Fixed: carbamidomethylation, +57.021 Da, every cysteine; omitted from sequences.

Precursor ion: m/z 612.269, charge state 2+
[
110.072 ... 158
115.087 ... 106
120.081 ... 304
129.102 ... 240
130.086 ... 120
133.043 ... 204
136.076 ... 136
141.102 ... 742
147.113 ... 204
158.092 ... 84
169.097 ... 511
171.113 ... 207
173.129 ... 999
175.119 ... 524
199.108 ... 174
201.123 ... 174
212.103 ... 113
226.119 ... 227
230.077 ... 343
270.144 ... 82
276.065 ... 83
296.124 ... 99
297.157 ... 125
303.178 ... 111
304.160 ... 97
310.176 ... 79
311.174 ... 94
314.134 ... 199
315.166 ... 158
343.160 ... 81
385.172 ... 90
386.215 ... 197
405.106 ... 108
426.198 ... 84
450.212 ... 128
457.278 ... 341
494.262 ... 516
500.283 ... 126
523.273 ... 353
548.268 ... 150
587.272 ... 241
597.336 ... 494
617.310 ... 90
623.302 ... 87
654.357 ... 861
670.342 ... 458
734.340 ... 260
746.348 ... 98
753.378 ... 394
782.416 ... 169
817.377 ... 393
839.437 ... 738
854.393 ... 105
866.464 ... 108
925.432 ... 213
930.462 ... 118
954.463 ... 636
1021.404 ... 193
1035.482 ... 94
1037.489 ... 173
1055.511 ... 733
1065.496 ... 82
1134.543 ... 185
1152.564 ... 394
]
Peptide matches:
1. GGDLM[Oxidation]FHM[Oxidation]QR (0.90)
Mods: oxidation on M5 and oxidation on M8
Formula: C50H78N16O16S2
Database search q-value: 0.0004
Neutral mass: 1222.523 Da
Order not fixed by the main ion series: G1-D3
Fragment matches:
ion	m/z
H immonium	110.072
F immonium	120.081
y1-NH3	158.092
y1	175.119
b3	230.077
y2	303.178
a4	315.166
b4	343.160
y3-CH4SO	386.215
b5-CH4SO	426.198
y3	450.212
y4-CH4SO	523.273
y4	587.272
y5-CH4SO	670.342
y5	734.340
y6-CH4SO	817.377
y7-CH4SO	930.462

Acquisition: Species listed for the study: Spodoptera frugiperda and Trichoplusia ni. enzyme=trypsin. Charge deconvolution was applied to those fragments whose charge was readable.